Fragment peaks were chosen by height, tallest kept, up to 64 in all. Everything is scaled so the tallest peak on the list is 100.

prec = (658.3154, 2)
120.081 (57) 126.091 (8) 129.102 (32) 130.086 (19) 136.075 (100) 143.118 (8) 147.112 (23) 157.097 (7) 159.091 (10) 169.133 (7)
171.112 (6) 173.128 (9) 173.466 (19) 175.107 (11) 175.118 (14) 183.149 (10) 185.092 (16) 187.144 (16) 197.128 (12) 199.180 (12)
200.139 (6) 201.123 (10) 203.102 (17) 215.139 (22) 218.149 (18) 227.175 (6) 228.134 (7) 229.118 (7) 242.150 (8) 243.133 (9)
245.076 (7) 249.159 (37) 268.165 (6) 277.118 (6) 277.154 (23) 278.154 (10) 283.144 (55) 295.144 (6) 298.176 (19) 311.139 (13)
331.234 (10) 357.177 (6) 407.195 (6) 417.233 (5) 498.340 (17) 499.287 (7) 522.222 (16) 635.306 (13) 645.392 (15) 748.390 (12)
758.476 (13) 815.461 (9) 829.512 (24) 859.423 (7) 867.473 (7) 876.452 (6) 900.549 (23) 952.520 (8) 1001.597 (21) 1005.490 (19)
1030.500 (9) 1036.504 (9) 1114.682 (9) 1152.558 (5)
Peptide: YFEQLIDEMK (confidence 0.99)
Modified residues: none
Calculated monoisotopic mass: 1314.6166 Da
Precursor mass error: -0.3 ppm
Explained intensity: 41%
Bond coverage: 9 of 9
Precursor neutral mass: 1314.616 Da
Residues the ladder does not order: none
Fragment assignments: 120.081 [Imm-F] | 129.102 [y1-H2O] | 130.086 [y1-NH3] | 136.075 [Imm-Y] | 147.112 [y1] | 278.154 [y2] | 283.144 [a2] | 311.139 [b2] | 407.195 [y3] | 522.222 [y4] | 635.306 [y5] | 748.390 [y6] | 859.423 [y7-NH3] | 876.452 [y7] | 1005.490 [y8] | 1152.558 [y9]

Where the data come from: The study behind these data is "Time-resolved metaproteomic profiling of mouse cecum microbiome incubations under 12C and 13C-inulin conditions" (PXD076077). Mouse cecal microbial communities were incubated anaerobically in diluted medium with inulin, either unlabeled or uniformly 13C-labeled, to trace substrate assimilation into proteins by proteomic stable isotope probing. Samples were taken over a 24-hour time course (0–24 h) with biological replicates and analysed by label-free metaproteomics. The digestion used trypsin. Acquisition: HCD on Orbitrap Fusion.